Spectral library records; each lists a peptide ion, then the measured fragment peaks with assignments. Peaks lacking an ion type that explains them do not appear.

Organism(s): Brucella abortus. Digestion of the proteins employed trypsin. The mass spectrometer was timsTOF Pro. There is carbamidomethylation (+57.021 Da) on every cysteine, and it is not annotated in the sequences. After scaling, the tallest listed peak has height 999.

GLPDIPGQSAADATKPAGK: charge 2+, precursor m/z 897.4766
1793.939   999 (p)
372.226   468 (y4)
1623.828   324 (y17)
496.278   189 (b5)
1298.673   157 (y14)
383.198   151 (b4)
803.419   146 (y17-18^2)
1016.554   122 (y11)
326.169   76 (internal LPD)
672.396   50 (y7)
593.338   49 (b6)
787.425   48 (y8)
608.302   43 (internal PDIPGQ)
601.361   39 (y6)
936.481   31 (b10)
654.385   12 (y7-18)
Confidence: 0.99

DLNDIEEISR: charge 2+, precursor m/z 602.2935
633.321   999 (y5)
746.403   412 (y6)
975.482   353 (y8)
861.432   246 (y7)
504.275   161 (y4)
458.193   154 (b4)
343.159   104 (b3)
262.154   88 (y2)
375.236   74 (y3)
616.299   74 (y5-17)
486.274   61 (y4-18)
441.160   56 (b4-17)
615.305   56 (y5-18)
488.249   53 (y8^2)
571.279   45 (b5)
325.152   43 (b3-18)
Confidence: 0.99

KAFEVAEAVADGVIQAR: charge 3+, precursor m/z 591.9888
829.451   999 (y8)
758.414   920 (y7)
775.398   493 (b7)
846.437   478 (b8)
487.301   459 (y4)
945.507   276 (b9)
643.390   272 (y6)
646.356   183 (b6)
575.321   160 (b5)
586.371   110 (y5)
812.431   99 (y8-17)
323.677   95 (b6^2)
557.314   79 (b5-18)
757.386   74 (b7-18)
315.170   62 (b6-17^2)
828.413   59 (b8-18)
470.272   58 (y4-17)
928.495   56 (b9-17)
357.194   52 (y3-17)
374.212   51 (y3)
Confidence: 0.99